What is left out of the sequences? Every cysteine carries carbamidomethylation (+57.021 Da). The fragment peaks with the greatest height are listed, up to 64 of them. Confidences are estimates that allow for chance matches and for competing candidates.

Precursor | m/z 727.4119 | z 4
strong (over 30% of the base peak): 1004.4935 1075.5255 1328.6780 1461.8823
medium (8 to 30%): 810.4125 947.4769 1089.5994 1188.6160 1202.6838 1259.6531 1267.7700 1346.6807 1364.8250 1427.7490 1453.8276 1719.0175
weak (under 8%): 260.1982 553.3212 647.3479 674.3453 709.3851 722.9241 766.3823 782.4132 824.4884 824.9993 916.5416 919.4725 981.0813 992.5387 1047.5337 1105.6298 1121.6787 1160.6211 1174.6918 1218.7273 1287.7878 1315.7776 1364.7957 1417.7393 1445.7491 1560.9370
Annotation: y2 +IK 260.1982, y12 1267.7700, y13 +P 1364.8250, y14 +P 1461.8823, y15 +V 1560.9370, y16^2 +S 824.4884, y17 +A 1719.0175, y18^2 +L 916.5416, b5 647.3479, b6 +Y 810.4125, b7 +H 947.4769, b8 +G 1004.4935, b9 +A 1075.5255, b10 +L 1188.6160, b11 +A 1259.6531, b12 +S 1346.6807, b13 +V 1445.7491, y14-17^2 722.9241, b12-18 1328.6780, b13-18 1427.7490, a6 782.4132, a7 919.4725, a9 1047.5337, a10 1160.6211
Proposed sequence: RFELTYHGALASVPPPSTRPLTAALIK [90%]
Calculated mass: 2905.6178 Da
Precursor error: +0.2 ppm
Taxon: Sordaria macrospora
Order taken from the database: R1-T5, P16-L25, I26-K27

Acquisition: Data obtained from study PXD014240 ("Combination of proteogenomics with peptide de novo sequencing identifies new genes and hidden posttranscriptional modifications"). Origin (species): Sordaria macrospora. Sample details: strain: R19027 (wild type); genotype: wild type; genome: PRJNA391581; material: mycelium; time: 7 days; medium: BMM liquid medium; method: trypsin digestion, pH 8. Cleaved with trypsin.